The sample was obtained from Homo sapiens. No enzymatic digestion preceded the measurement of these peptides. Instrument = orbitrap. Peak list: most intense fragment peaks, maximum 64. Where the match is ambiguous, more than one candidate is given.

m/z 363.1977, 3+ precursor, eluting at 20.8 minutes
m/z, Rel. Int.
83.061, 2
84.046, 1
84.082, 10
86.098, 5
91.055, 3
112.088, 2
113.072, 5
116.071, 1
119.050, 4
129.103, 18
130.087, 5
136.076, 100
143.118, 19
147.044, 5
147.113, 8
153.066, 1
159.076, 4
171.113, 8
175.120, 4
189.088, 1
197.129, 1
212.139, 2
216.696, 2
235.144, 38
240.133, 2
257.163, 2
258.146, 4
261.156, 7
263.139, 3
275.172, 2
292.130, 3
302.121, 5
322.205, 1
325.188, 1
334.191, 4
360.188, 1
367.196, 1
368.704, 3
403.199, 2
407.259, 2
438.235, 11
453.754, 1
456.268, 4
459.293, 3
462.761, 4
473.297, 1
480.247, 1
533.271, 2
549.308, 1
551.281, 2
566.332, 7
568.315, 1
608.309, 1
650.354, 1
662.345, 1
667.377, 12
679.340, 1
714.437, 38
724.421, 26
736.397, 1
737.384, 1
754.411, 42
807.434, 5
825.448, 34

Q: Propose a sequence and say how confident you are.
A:
* YVASTKYQK | 99%

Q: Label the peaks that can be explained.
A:
- y1 +K, 147.113
- y2 +Q, 275.172
- y3 +Y, 438.235
- y4 +K, 566.332
- y5 +T, 667.377
- y5++, 334.191
- y6 +S, 754.411
- y7 +A, 825.448
- y8++ +V, 462.761
- b2 +YV, 263.139
- b6, 650.354
- y1-H2O, 129.103
- y1-NH3, 130.087
- y2-H2O, 257.163
- y2-NH3, 258.146
- y4-NH3, 549.308
- y5-H2O++, 325.188
- y6-H2O, 736.397
- y6-NH3, 737.384
- y6-H2O++, 368.704
- y7-H2O, 807.434
- y8-H2O++, 453.754
- b4-H2O, 403.199
- a2, 235.144
- internal-VA-CO, 143.118
- internal-AS, 159.076
- internal-VA, 171.113
- internal-ST, 189.088
- internal-YQ, 292.130
- internal-STKY, 480.247
- imm. Q-NH3, 84.046
- imm. K-NH3, 84.082
- imm. Y, 136.076

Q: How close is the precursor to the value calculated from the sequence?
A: theoretical_mz=363.1976; error=+0.3 ppm.

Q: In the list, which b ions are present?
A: b2 and b6.

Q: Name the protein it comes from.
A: Catenin alpha-1 (CTNNA1, P35221), residues 837 to 845 (shared; other genes: 1).

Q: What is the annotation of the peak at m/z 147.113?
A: The ion observed at m/z 147.113 is y1. It represents the last residue (K), charge 1+.